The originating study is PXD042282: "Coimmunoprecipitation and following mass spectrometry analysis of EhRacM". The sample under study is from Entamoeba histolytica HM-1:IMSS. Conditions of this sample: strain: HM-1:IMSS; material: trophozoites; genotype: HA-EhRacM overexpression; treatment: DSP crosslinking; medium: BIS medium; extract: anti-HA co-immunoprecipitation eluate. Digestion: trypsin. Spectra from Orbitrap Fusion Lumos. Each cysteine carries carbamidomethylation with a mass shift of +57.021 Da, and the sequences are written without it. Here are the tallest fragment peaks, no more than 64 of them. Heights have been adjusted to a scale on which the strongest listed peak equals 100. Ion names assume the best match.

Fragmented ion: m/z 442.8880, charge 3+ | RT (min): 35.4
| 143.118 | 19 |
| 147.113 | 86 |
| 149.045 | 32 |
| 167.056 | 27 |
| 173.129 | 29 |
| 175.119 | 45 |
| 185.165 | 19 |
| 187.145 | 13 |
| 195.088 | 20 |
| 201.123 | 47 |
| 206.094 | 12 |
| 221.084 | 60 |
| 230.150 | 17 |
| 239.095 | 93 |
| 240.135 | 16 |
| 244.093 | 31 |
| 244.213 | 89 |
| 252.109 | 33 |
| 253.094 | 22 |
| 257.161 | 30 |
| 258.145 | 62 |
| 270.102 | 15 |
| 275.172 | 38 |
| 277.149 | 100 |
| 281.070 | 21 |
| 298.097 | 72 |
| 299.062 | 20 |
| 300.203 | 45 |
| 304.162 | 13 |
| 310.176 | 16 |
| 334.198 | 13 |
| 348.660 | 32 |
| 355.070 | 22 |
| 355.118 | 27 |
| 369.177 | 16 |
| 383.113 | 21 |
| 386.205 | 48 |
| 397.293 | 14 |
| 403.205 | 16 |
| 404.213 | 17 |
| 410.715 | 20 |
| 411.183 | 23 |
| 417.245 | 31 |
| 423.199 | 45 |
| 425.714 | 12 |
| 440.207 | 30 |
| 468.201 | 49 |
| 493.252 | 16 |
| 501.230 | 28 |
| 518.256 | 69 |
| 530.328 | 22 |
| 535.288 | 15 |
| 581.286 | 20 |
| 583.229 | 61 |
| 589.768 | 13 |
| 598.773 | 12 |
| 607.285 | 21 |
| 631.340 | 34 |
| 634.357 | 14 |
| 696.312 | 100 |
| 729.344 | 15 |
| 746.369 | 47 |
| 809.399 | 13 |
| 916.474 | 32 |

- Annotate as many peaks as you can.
  147.113 y1
275.172 y2
404.213 y3
518.256 y4
631.340 y5
746.369 y6
916.474 y8
607.285 y10²⁺
411.183 b3
206.094 b3²⁺
468.201 b4
581.286 b5
696.312 b6
348.660 b6²⁺
809.399 b7
257.161 y2-H2O
258.145 y2-NH3
386.205 y3-H2O
501.230 y4-NH3
729.344 y6-NH3
598.773 y10-NH3²⁺
440.207 a4
355.118 int(CHG)
423.199 int(HGID)

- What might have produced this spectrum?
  {"ICHGIDLNEQK": "99%"}

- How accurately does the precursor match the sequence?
  Error +1.8 ppm vs. calculated m/z 442.8872.

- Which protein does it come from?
  Wntless-like transmembrane domain-containing protein (EHI_179320, C4M9X2), residues 71 to 81.

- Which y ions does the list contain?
  y1, y2, y3, y4, y5, y6, y8 and y10.

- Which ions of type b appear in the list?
  b3, b4, b5, b6 and b7.